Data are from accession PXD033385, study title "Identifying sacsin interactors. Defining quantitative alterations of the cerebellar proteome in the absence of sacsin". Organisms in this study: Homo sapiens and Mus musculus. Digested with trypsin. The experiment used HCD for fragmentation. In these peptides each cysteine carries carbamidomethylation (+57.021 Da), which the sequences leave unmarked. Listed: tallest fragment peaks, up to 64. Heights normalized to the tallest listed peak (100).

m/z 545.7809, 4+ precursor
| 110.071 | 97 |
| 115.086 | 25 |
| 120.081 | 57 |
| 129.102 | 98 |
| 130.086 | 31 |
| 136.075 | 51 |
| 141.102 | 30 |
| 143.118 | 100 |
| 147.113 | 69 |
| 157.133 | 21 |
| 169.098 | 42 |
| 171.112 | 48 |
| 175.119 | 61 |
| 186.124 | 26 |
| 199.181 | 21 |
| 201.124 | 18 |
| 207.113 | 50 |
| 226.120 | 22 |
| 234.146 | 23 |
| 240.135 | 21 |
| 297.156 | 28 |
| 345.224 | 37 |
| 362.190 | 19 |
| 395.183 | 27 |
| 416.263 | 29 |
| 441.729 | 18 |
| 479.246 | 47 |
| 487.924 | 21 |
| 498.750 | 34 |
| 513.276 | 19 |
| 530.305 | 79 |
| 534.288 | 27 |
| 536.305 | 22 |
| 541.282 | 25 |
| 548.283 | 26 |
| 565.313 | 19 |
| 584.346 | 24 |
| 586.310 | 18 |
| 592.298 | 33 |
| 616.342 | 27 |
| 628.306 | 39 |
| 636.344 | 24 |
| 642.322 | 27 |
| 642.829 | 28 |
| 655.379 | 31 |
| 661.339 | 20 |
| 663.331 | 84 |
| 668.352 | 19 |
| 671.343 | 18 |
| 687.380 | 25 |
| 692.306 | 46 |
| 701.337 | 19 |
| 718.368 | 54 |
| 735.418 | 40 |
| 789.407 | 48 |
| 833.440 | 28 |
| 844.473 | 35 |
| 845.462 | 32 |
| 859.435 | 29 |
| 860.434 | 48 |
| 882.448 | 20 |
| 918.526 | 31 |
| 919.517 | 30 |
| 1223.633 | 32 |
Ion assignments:
175.119  y1 +R
345.224  y3 +AV
416.263  y4 +A
530.305  y5 +N
661.339  y6 +M
718.368  y7 +G
789.407  y8 +A
860.434  y9 +A
479.246  y10^2 +P
565.313  b6
636.344  b7 +A
735.418  b8 +V
882.448  b9 +M[Oxidation]
441.729  b9^2
498.750  b10^2 +N
548.283  b11^2 +V
1223.633  b13 +GA
513.276  y5-NH3
701.337  y7-NH3
541.282  precursor-H2O^4
226.120  internal GAP
240.135  internal APA
297.156  internal GAPA
110.071  H immonium
Candidate: GGLHTVAVM[Oxidation]NVGAPAAGMNAAVR
Confidence: high
Modifications: oxidation on M9; Error: -2.1 ppm; Intensity explained: 38%; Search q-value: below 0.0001; Protein match: ATP-dependent 6-phosphofructokinase, muscle type (Pfkm, P47857); Species: Mus musculus
Probable co-eluting peptide: KADIGVAM[Oxidation]GIAGSDVSK, charge 3, m/z 545.62; its peaks: y1 147.113, y2 234.146, b7 655.379, y7 663.331, y9 833.440, b9 859.435